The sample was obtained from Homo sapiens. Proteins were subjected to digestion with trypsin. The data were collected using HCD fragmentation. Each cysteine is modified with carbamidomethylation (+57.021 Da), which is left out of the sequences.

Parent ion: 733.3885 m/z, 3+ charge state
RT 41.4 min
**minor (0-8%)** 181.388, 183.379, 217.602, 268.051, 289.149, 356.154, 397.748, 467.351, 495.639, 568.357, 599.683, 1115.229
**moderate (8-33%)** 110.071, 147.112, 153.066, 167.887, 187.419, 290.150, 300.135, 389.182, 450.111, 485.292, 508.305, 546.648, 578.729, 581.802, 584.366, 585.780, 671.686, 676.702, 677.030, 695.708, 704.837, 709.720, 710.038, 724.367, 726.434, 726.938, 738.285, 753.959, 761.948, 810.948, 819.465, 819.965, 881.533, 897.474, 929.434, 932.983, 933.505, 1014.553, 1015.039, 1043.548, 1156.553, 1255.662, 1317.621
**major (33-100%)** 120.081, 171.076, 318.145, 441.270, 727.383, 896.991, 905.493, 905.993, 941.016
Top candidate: [Acetyl]-AGFAGDDAPRAVFPSIVGRPR 99%
Modified residues: acetylation on the N-terminus | Mass error: +2.0 ppm | Intensity explained: 67% | Bonds covered: 11 of 20 | Neutral mass: 2197.144 Da
Peak identities:
ion	m/z
y4	485.29
y5	584.37
y8	881.53
y8++	441.27
y13++	726.43
y14++	761.95
y15++	819.47
y17++	905.49
y18++	941.02
y19++	1014.55
y19+++	676.70
y20+++	695.71
b2	171.08
b3	318.15
b4	389.18
b12++	585.78
b13	1317.62
y15-NH3++	810.95
b2-H2O	153.07
b3-H2O	300.14
a3	290.15
precursor-H2O+++	727.38
Imm-F	120.08
y19+++ 13C	677.03
y13++ 13C	726.94
y15++ 13C	819.97
y17++ 13C	905.99